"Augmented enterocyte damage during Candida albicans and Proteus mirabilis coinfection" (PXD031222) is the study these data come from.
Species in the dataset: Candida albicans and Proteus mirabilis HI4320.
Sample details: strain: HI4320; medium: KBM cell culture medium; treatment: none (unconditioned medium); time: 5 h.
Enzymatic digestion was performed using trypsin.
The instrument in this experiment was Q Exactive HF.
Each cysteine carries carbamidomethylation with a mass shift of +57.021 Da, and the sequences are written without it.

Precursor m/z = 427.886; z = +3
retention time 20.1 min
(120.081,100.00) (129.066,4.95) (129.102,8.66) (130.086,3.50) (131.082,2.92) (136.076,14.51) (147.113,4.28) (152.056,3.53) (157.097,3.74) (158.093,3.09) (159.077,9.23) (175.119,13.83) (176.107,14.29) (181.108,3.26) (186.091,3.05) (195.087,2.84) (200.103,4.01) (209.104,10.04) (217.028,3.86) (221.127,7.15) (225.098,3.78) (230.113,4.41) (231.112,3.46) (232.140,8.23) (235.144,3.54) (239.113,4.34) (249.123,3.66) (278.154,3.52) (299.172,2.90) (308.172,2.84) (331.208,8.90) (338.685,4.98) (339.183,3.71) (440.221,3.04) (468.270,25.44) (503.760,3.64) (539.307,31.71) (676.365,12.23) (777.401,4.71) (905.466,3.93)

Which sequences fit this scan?
GAFTGATHAHVGR, probability 99%

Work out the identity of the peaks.
120.081 Imm-F
539.307 y5
468.270 y4
175.119 y1
676.365 y6
209.104 internal HA
159.077 internal TG
331.208 y3
129.102 internal VG-CO
232.140 y2
221.127 internal FT-CO
338.685 y6²⁺
129.066 b2
777.401 y7
230.113 internal TGA
239.113 internal TH
905.466 y9
157.097 internal VG
249.123 internal FT
503.760 y10²⁺
231.112 internal FT-H2O
181.108 internal HA-CO
158.093 y1-NH3
131.082 internal TG-CO
308.172 internal AHV

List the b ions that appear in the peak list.
b2.

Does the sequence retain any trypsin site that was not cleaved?
None were missed.

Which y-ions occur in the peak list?
y1, y2, y3, y4, y5, y6, y7, y9 and y10.